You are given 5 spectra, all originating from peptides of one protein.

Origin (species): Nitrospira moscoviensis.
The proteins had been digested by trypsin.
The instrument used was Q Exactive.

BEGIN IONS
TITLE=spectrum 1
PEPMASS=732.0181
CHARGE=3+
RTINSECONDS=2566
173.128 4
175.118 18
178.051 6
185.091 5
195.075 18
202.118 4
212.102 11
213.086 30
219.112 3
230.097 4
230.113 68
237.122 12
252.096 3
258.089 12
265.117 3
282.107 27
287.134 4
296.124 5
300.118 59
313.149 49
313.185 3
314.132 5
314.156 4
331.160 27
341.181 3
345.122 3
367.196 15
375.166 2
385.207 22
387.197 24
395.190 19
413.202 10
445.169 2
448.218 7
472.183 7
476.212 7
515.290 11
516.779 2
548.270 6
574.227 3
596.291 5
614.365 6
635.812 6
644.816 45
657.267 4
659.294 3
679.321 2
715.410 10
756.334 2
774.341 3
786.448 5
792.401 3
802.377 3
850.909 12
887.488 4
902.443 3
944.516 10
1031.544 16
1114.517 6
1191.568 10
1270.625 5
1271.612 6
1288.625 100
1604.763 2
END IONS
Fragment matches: 175.118: y1 +R; 387.197: y3 +PD; 515.290: y4 +K; 614.365: y5 +V; 715.410: y6 +T; 786.448: y7 +A; 887.488: y8 +T; 944.516: y9 +G; 1031.544: y10 +S; 1191.568: y11 +C[+57.0215]; 596.291: y11++; 1288.625: y12 +P; 644.816: y12++; 802.377: y15++ +DSI; 850.909: y16++ +P; 230.113: b2 +TQ; 331.160: b3 +T; 385.207: y7-NH3++; 1270.625: y12-H2O; 1271.612: y12-NH3; 635.812: y12-H2O++; 212.102: b2-H2O; 213.086: b2-NH3; 313.149: b3-H2O; 314.132: b3-NH3; 476.212: b4-H2O; 202.118: a2; 230.097: internal PC[+57.0215]-CO; 237.122: internal TY-CO; 258.089: internal PC[+57.0215]; 265.117: internal TY; 282.107: internal PDS-H2O; 300.118: internal PDS; 341.181: internal KPD; 345.122: internal PC[+57.0215]S; 413.202: internal PDSI; 574.227: internal PC[+57.0215]SGTA
Suggested sequence: TQTYPDSIPC[+57.0215]SGTATVKPDR [0.99]

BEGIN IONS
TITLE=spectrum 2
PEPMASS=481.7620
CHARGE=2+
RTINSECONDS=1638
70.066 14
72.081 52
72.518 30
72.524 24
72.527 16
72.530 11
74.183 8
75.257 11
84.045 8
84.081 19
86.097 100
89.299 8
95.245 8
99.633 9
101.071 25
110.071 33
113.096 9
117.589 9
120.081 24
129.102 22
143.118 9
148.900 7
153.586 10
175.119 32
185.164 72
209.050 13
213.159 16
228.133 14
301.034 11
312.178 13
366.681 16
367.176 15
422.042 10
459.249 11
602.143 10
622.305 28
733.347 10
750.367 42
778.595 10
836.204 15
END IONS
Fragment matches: 175.119: y1 +R; 312.178: y2 +H; 459.249: y3 +F; 622.305: y4 +Y; 750.367: y5 +Q; 213.159: b2 +LV; 733.347: y5-NH3; 367.176: y5-NH3++; 185.164: a2; 228.133: internal VQ; 72.081: immonium V; 84.045: immonium Q-NH3; 86.097: immonium L/I; 101.071: immonium Q; 110.071: immonium H; 120.081: immonium F
Suggested sequence: LVQYFHR [0.99]

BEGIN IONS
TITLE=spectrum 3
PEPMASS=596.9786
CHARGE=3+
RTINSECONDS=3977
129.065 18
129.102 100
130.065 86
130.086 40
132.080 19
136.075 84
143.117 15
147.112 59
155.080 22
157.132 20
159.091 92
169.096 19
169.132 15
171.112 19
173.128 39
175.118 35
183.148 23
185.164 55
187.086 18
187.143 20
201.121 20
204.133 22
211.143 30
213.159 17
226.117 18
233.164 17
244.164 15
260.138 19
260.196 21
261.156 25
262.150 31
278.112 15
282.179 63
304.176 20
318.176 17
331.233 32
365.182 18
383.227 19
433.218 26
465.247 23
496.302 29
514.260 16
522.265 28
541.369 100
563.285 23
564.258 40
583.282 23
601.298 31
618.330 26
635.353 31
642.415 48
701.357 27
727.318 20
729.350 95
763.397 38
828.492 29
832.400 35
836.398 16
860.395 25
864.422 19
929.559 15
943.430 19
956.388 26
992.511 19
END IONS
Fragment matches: 147.112: y1 +K; 260.196: y2 +L; 331.233: y3 +A; 541.369: y5 +PL; 642.415: y6 +T; 828.492: y7 +W; 514.260: b4; 601.298: b5 +S; 729.350: b6 +Q; 365.182: b6++; 860.395: b7 +M; 129.102: y1-H2O; 130.086: y1-NH3; 583.282: b5-H2O; 943.430: b8-H2O; 701.357: a6; 832.400: a7; 282.179: internal PLA; 383.227: internal TPLA; 159.091: immonium W
Suggested sequence: LRDESQMTWTPLALK [0.99]

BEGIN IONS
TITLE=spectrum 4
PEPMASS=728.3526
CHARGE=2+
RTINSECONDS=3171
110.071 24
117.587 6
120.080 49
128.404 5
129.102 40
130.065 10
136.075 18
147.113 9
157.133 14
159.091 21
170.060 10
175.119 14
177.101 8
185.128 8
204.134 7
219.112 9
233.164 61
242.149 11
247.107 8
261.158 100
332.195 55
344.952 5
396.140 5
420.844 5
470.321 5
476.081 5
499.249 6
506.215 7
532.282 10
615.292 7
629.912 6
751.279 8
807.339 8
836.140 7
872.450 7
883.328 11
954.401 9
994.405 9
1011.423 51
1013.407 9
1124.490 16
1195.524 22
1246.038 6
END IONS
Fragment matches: 147.113: y1 +K; 532.282: y4 +RDN; 807.339: y6 +C[+57.0215]D; 954.401: y7 +F; 1011.423: y8 +G; 506.215: y8++; 261.158: b2 +LF; 332.195: b3 +A; 129.102: y1-H2O; 994.405: y8-NH3; 233.164: a2; 157.133: internal AI-CO; 185.128: internal AI; 219.112: internal FA; 242.149: internal AIG; 120.080: immonium F
Suggested sequence: LFAIGFC[+57.0215]DRDNK [0.99]

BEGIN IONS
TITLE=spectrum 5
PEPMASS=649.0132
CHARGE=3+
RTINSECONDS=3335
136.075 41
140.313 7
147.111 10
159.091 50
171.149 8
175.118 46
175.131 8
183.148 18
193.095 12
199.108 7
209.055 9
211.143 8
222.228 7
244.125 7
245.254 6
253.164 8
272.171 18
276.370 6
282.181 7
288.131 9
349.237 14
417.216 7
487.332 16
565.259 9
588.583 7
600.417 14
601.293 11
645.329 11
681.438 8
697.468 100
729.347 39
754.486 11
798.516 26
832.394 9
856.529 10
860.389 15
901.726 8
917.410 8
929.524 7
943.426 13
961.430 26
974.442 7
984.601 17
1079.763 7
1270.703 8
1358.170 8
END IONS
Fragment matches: 175.118: y1 +R; 487.332: y4 +ALK; 600.417: y5 +L; 697.468: y6 +P; 349.237: y6++; 798.516: y7 +T; 984.601: y8 +W; 601.293: b5; 729.347: b6 +Q; 860.389: b7 +M; 961.430: b8 +T; 253.164: b2-NH3; 943.426: b8-H2O; 565.259: b9-H2O++; 832.394: a7; 183.148: internal PL-CO; 199.108: internal TP; 211.143: internal PL; 282.181: internal PLA; 288.131: internal TW; 159.091: immonium W
Suggested sequence: LRDESQMTWTPLALKR [0.99]

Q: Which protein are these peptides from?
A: Alpha,alpha-trehalose-phosphate synthase (UDP-forming) (NITMOv2_2494, A0A0K2GE99).

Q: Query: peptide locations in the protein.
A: LVQYFHR (65-71), LFAIGFCDRDNK (78-89), TQTYPDSIPCSGTATVKPDR (94-113), LRDESQMTWTPLALK (233-247), LRDESQMTWTPLALKR (233-248).

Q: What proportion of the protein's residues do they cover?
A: Coverage 7% (55/749 residues).